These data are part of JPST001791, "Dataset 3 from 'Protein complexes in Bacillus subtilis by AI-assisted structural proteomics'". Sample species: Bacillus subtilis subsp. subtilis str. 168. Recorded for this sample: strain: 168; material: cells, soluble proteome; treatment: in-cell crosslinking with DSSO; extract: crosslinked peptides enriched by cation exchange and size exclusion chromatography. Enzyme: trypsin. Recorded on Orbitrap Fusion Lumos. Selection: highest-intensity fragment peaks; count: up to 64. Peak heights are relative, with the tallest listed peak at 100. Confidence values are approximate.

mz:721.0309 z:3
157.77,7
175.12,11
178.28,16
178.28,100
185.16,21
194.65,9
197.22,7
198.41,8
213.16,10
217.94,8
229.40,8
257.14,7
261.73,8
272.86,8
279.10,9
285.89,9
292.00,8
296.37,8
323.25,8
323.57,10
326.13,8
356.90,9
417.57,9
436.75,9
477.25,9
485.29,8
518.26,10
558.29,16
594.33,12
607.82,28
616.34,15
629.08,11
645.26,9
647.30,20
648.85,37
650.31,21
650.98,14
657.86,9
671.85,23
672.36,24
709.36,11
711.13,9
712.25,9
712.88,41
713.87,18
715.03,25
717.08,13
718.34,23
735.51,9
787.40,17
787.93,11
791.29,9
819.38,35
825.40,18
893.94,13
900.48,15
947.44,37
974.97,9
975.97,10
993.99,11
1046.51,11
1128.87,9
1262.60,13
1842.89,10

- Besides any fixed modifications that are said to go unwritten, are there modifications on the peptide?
  No, nothing to report.

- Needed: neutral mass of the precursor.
  Result 2160.071 Da; calc: (m/z − 1.00728) × 3.

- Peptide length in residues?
  19 residues long.

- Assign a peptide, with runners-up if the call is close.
  #1 LVYHHHLGTGVQTAEEVDR (firm, 99%)

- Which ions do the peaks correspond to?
  y8 = 947.44, y7 = 819.38, b11(2+) = 607.82, prec-18(3+) = 715.03, b12(2+) M+1 = 672.36, b12(2+) = 671.85, y6 = 718.34, y17(3+) = 650.31, a2 = 185.16, y5 = 647.30, b6 = 787.40, b10(2+) = 558.29, b7 = 900.48, y1 = 175.12, y9 = 1046.51, b18(2+) = 993.99, y4 = 518.26, b2 = 213.16, y17(2+) = 974.97